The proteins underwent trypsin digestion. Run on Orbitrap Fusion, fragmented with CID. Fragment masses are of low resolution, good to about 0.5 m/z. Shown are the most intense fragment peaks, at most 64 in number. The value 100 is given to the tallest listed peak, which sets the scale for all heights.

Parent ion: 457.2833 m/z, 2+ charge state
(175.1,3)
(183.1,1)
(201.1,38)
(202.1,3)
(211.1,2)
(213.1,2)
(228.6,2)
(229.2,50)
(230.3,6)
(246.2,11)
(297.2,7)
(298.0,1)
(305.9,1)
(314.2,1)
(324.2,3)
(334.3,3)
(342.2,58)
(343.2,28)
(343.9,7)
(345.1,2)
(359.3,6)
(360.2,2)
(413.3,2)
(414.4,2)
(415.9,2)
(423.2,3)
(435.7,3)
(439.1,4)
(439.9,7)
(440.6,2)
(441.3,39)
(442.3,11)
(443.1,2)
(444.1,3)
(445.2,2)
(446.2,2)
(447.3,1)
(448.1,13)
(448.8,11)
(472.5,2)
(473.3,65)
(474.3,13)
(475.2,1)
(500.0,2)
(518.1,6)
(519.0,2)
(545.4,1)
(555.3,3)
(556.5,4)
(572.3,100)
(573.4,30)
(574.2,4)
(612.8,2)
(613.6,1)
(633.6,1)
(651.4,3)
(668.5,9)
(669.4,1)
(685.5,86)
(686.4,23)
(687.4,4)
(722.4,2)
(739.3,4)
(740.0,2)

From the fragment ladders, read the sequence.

The precursor has m/z 457.2833 and charge 2+, which gives a neutral mass of 912.552 Da.

The y ions, taken from the C-terminus, build up from water plus a proton (19.018):
y1 175.1: +156.1 = R
y2 246.2: +71.1 = A
y3 359.3: +113.1 = L/I
y4 473.3: +114.0 = N
y5 572.3: +99.0 = V
y6 685.5: +113.2 = L/I
From the final y ion to the whole peptide (MH+): 228.1 = a gap, perhaps D + L/I, or E + V, or M + P, or N + N

b series, read from the N-terminus, starting from a proton (1.007):
b2 229.2: +228.2 = a gap, perhaps D + L/I, or E + V, or M + P, or N + N
b3 342.2: +113.0 = L/I
b4 441.3: +99.1 = V
b6 668.5: +227.2 = a gap, perhaps A + R, or K/Q + V, or L/I + N
Beyond the last b ion, up to the whole peptide (MH+, less water): 227.0 = a gap, perhaps A + R, or K/Q + V, or L/I + N

What the steps support is [228.2 Da]LVNLAR; they leave the rest open. L = Leu or Ile.

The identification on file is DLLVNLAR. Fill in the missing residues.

228.2: DL, 228.111 by calculation
The peptide's calculated mass is 912.539 Da.

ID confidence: confident
Fragment matches: 175.1 [y1], 201.1 [a2], 229.2 [b2], 246.2 [y2], 324.2 [b3-H2O], 342.2 [b3], 359.3 [y3], 360.2 [y3 isotope], 441.3 [b4], 442.3 [b4 isotope], 448.1 [parent-H2O^2+], 473.3 [y4], 474.3 [y4 isotope], 572.3 [y5], 573.4 [y5 isotope], 651.4 [b6-NH3], 668.5 [b6], 669.4 [b6 isotope], 685.5 [y6], 686.4 [y6 isotope], 722.4 [b7-NH3]